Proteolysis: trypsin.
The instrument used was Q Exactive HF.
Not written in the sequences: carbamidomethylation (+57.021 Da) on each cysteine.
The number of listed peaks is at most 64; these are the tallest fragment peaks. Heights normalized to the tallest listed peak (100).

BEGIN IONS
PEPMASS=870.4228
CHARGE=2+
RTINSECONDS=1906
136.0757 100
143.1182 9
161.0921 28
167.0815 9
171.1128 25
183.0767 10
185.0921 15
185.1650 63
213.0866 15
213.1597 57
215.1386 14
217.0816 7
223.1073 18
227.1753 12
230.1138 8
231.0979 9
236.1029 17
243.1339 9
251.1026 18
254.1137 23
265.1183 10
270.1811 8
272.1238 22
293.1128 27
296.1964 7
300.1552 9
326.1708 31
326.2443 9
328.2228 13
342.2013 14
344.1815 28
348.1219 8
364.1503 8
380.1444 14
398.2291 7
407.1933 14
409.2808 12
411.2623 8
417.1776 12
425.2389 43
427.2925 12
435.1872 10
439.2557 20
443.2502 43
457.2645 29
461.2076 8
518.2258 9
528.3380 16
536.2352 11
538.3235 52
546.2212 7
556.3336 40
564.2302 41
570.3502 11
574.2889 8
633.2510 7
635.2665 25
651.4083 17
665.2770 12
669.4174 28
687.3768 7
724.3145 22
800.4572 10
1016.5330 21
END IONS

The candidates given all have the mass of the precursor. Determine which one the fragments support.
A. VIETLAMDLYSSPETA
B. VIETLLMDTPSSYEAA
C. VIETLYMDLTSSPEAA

Pick B, VIETLLMDTPSSYEAA. Match counts for b and y ions: 4 for A, 9 for B and 5 for C.

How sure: confident, 99%
Fragment assignments:
136.0757: immonium Y
161.0921: y2
167.0815: int PS-H2O
185.0921: int PS
185.1650: a2
213.0866: int ET-H2O
213.1597: b2
215.1386: int TL
217.0816: int DT
223.1073: int SY-CO
227.1753: int LL
231.0979: int ET
243.1339: int IE
251.1026: int SY
265.1183: int YE-CO
272.1238: y3-H2O
293.1128: int YE
326.1708: int IET-H2O
328.2228: int TLL
342.2013: b3
344.1815: int IET
348.1219: int MDT
364.1503: int YEA
380.1444: int SYE
425.2389: b4-H2O
435.1872: y4-H2O
443.2502: b4
457.2645: int IETL
461.2076: int LMDT
528.3380: a5
538.3235: b5-H2O
556.3336: b5
564.2302: int PSSYE
635.2665: int PSSYEA
651.4083: b6-H2O
669.4174: b6
724.3145: y7
800.4572: b7
1016.5330: b9